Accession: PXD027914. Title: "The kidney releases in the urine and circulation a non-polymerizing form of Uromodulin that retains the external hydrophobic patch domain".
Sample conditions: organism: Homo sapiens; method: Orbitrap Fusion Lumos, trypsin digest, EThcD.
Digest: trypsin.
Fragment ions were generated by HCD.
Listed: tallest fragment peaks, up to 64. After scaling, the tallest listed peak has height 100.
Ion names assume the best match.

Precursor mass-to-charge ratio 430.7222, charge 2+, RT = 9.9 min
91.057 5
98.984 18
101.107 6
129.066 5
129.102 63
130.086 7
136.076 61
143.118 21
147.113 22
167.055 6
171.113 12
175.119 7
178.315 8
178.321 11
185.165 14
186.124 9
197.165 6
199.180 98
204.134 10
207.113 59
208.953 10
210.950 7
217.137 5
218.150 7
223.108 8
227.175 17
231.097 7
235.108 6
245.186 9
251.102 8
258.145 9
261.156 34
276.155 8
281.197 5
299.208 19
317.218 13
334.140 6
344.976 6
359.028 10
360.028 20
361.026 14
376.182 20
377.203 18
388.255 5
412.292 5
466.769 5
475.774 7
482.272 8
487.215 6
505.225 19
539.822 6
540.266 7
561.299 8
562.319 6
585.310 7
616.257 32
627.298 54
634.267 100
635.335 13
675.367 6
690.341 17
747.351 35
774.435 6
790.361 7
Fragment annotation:
mz,ion
101.107,imm. K
129.102,y1-H2O
130.086,y1-NH3
147.113,y1
186.124,y2-H2O
199.180,a2
204.134,y2
227.175,b2
261.156,y3
376.182,y4
487.215,y5-H2O
505.225,y5
616.257,y6-H2O
634.267,y6
747.351,y7
Interpretation: LIEEDGGK (very strong, 99%)
Modified residues: none | Molecular formula: C36H61N9O15 | Precursor mass error: +1.3 ppm | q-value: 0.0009 | Stretches of unproven order: none
Another precursor seems to contribute: AYSYTEK, charge 2, m/z 431.20; its peaks: b2 235.108, y2 276.155, y3 377.203, y4 540.266, y5 627.298, y6 790.361